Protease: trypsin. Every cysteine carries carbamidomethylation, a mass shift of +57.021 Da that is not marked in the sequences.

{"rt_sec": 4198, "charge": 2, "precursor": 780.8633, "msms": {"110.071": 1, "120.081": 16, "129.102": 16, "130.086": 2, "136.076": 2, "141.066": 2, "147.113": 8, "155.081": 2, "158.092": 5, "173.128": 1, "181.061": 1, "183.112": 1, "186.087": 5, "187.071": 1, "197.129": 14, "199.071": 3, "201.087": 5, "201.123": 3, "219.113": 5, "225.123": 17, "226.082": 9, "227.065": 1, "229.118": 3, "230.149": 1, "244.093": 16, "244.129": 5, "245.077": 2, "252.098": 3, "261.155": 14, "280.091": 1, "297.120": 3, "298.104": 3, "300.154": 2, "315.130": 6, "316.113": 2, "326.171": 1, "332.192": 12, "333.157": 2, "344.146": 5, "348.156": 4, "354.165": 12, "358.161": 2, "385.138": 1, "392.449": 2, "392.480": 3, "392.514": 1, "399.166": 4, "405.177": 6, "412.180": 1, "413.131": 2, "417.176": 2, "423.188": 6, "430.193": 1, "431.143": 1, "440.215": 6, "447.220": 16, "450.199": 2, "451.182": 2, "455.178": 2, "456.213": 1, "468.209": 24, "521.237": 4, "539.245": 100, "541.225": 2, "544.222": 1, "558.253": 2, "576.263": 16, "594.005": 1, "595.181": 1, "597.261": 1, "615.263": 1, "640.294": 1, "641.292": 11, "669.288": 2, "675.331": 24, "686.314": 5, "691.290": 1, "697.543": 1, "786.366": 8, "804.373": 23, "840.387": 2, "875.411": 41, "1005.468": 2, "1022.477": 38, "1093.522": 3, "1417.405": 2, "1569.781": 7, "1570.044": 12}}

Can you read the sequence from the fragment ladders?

With a charge of 2+, the precursor at m/z 780.8633 amounts to 1559.712 Da as a neutral molecule.

y ladder as read from the C-terminus, with water plus a proton (19.018) as the base:
y1 147.113: +128.095 = K
y2 261.155: +114.042 = N
y3 332.192: +71.037 = A
y4 447.220: +115.028 = D
y5 576.263: +129.043 = E
y6 675.331: +99.068 = V
y7 804.373: +129.042 = E
y8 875.411: +71.038 = A
y9 1022.477: +147.066 = F
y10 1093.522: +71.045 = A
Gap from the last y ion to MH+: 467.20 = unidentified residues

b fragments, read from the N-terminus, starting with one proton (1.007):
b? 225.123: +224.116 = unidentified residues
b? 354.165: +129.042 = E
b? 468.209: +114.044 = N
b? 539.245: +71.036 = A
b? 686.314: +147.069 = F

Partial sequence: <224.116>ENAFAEVEDANK.

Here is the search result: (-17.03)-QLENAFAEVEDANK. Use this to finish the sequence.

- (-17.03)-QL: calculated 224.116, observed 224.116
Peptide mass: 1559.710 Da (calculated).

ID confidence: secure
Fragment assignments: 147.113 y1 | 261.155 y2 | 332.192 y3 | 447.220 y4 | 576.263 y5 | 675.331 y6 | 804.373 y7 | 875.411 y8 | 1022.477 y9 | 1093.522 y10 | 225.123 b2 | 354.165 b3 | 468.209 b4 | 539.245 b5 | 686.314 b6 | 129.102 y1-H2O | 130.086 y1-NH3 | 244.129 y2-NH3 | 430.193 y4-NH3 | 558.253 y5-H2O | 786.366 y7-H2O | 450.199 b4-H2O | 451.182 b4-NH3 | 521.237 b5-H2O | 669.288 b6-NH3 | 197.129 a2 | 326.171 a3 | 440.215 a4 | 158.092 internal NA-CO | 186.087 internal NA | 187.071 internal DA | 201.087 internal AE | 201.123 internal EV-CO | 219.113 internal AF | 226.082 internal EN-H2O | 227.065 internal ED-H2O | 229.118 internal EV | 244.093 internal EN | 245.077 internal ED | 297.120 internal ENA-H2O | 298.104 internal EDA-H2O | 300.154 internal AEV | 315.130 internal ENA | 316.113 internal EDA | 333.157 internal NAF | 344.146 internal VED | 348.156 internal FAE | 358.161 internal EVE | 120.081 imm F